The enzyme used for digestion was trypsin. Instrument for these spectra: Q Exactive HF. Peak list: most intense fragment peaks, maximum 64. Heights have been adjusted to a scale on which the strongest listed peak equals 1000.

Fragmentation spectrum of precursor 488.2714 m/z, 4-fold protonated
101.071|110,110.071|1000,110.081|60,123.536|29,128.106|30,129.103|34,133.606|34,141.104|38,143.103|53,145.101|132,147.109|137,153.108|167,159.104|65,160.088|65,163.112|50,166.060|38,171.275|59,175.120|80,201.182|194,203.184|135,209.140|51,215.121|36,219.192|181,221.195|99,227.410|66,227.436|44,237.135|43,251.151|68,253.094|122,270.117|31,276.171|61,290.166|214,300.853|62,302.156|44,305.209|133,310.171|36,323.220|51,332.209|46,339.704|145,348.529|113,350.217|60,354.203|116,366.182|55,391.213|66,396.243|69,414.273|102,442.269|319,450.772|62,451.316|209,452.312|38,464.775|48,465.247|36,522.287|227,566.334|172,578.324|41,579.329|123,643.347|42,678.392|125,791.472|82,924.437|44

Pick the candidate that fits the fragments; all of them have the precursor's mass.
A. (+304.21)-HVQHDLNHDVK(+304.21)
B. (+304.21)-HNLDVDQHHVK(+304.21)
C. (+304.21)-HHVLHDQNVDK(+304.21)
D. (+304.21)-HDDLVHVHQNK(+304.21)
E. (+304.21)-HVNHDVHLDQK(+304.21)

Option C: (+304.21)-HHVLHDQNVDK(+304.21). Matched b and y ion counts: 3 for A, 2 for B, 14 for C, 2 for D and 2 for E.

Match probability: 99%
Peaks accounted for:
451.316 → y1 +K(+304.21)
566.334 → y2 +D
442.269 → b1 +(+304.21)-H
579.329 → b2 +H
290.166 → b2^2
678.392 → b3 +V
339.704 → b3^2
791.472 → b4 +L
396.243 → b4^2
464.775 → b5^2 +H
522.287 → b6^2 +D
348.529 → b6^3
391.213 → b7^3 +Q
643.347 → b8^2 +N
414.273 → a1
209.140 → internal HV-CO
237.135 → internal HV
251.151 → internal LH
253.094 → internal HD
350.217 → internal HVL
465.247 → internal VLHD
101.071 → imm(Q)
110.071 → imm(H)
305.209 → whole tag